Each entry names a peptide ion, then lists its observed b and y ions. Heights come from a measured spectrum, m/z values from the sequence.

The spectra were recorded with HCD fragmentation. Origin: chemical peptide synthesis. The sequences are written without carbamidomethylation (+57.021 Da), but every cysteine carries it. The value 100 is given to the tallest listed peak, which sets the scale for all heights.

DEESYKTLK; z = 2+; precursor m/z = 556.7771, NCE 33
147.113/46 <y1>
245.077/100 <b2>
260.197/14 <y2>
326.705/1 <y5++>
361.245/40 <y3>
370.221/8 <y6++>
374.119/19 <b3>
434.742/12 <y7++>
461.151/7 <b4>
489.340/25 <y4>
499.264/8 <y8++>
624.215/2 <b5>
652.403/26 <y5>
739.435/73 <y6>
752.310/2 <b6>
853.357/12 <b7>
868.477/65 <y7>
966.441/4 <b8>
997.520/2 <y8>

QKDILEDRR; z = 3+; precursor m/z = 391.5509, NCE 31
166.114/41 <y2++>
175.119/18 <y1>
223.627/40 <y3++>
288.148/6 <y4++>
331.220/11 <y2>
344.690/28 <y5++>
401.233/47 <y6++>
446.247/2 <y3>
458.746/100 <y7++>
499.767/5 <b8++>
522.793/14 <y8++>
575.290/3 <y4>
688.374/2 <y5>

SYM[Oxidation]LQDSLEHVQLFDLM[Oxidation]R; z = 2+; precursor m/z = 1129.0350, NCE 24
175.119/17 <y1>
398.138/50 <b3>
435.238/100 <y3>
511.222/17 <b4>
550.265/67 <y4>
697.334/50 <y5>
752.385/33 <y12++>
754.308/33 <b6>
810.418/50 <y6>
873.928/33 <y14++>
930.470/33 <y15++>
938.476/83 <y7>
1003.987/67 <y16++>
1037.545/67 <y8>
1174.604/83 <y9>
1220.525/50 <b10>
1303.646/50 <y10>
1319.594/83 <b11>
1447.652/33 <b12>
1503.762/50 <y12>
1560.736/33 <b13>
1618.789/33 <y13>
1707.805/33 <b14>
1822.832/50 <b15>

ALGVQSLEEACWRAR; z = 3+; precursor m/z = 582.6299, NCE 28
185.128/12 <b2>
242.150/10 <b3>
341.218/3 <b4>
410.206/2 <y6++>
474.727/2 <y7++>
539.248/5 <y8++>
595.790/5 <y9++>
639.306/27 <y10++>
703.336/47 <y11++>
752.870/8 <y12++>
781.381/100 <y13++>
837.923/2 <y14++>

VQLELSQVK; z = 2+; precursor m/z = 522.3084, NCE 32
147.113/7 <y1>
228.134/73 <b2>
246.181/8 <y2>
341.218/7 <b3>
374.240/5 <y3>
461.272/21 <y4>
470.261/3 <b4>
472.774/2 <y8++>
574.356/25 <y5>
670.377/5 <b6>
703.398/32 <y6>
816.483/100 <y7>
944.541/5 <y8>